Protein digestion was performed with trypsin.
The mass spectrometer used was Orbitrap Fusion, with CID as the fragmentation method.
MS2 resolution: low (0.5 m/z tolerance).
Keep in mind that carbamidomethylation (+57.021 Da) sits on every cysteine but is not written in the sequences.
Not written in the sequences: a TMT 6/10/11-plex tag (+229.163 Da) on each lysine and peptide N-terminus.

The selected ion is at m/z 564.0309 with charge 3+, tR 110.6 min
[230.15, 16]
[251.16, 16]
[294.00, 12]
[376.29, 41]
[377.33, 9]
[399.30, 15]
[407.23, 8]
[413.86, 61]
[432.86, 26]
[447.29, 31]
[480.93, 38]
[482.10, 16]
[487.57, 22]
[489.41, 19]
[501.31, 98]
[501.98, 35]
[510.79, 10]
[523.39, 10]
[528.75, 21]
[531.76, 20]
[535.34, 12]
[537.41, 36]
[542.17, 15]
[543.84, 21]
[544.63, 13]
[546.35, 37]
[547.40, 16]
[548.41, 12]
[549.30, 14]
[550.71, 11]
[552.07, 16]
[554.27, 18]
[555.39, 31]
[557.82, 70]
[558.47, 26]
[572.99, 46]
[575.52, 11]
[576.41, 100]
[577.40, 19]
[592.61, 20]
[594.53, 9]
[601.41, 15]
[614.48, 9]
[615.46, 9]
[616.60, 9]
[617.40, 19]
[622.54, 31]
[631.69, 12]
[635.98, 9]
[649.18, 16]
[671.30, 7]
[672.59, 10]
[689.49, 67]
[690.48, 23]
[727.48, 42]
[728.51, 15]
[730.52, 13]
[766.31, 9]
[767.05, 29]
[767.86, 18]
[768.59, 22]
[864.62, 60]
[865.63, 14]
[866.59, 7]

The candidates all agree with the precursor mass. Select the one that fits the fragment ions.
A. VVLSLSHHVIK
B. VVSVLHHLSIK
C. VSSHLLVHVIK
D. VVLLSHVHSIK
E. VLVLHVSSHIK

B, namely VVSVLHHLSIK. In terms of matched b and y ions, the counts are 7 for A, 14 for B, 7 for C, 8 for D and 4 for E.

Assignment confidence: secure
Annotation:
- y1, 376.29
- y1 M+1, 377.33
- y5²⁺, 413.86
- b6²⁺, 432.86
- y2, 489.41
- b7²⁺, 501.31
- b8²⁺, 557.82
- y3, 576.41
- y3 M+1, 577.40
- b9²⁺, 601.41
- b4, 614.48
- y4-H2O, 671.30
- y4, 689.49
- y4 M+1, 690.48
- b5, 727.48
- b5 M+1, 728.51
- b6, 864.62
- b6 M+1, 865.63